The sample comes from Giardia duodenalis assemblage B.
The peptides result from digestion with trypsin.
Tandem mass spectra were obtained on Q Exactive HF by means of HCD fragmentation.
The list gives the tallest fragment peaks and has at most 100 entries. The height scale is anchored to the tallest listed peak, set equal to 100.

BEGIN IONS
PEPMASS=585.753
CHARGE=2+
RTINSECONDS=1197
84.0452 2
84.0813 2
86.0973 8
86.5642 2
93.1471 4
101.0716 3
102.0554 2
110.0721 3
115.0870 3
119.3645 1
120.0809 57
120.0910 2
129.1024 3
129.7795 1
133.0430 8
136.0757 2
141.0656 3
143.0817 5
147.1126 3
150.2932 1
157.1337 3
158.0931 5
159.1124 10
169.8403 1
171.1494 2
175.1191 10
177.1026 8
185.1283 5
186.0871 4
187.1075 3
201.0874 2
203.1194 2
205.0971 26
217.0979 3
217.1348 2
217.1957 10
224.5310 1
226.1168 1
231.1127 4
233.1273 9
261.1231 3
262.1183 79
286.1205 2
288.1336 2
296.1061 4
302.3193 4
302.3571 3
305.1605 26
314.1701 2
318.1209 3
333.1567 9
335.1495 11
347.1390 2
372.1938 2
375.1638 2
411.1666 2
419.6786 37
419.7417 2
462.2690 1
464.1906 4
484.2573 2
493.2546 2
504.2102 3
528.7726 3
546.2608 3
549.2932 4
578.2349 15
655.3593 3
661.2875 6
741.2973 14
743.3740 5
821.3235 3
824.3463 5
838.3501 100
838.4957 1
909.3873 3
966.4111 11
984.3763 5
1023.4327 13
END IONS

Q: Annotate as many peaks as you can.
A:
175.12,y1+
335.15,y2+
464.19,y3+
578.23,y4+
741.30,y5+
838.35,y6+
419.68,y6++
909.39,y7+
966.41,y8+
1023.43,y9+
205.10,b2+
262.12,b3+
333.16,b4+
158.09,y1-NH3+
318.12,y2-NH3+
821.32,y6-NH3+
411.17,y6-NH3++
177.10,a2+
305.16,a4+
186.09,internal-GGA
226.12,internal-GAP
233.13,internal-PY-CO
261.12,internal-PY
375.16,internal-PYN
504.21,internal-PYNE
84.05,Imm-E-H2O
102.06,Imm-E
120.08,Imm-F
133.04,Imm-C(cam)
136.08,Imm-Y

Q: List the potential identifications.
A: FGGAPYNEC[Carbamidomethyl]R, confident, 99%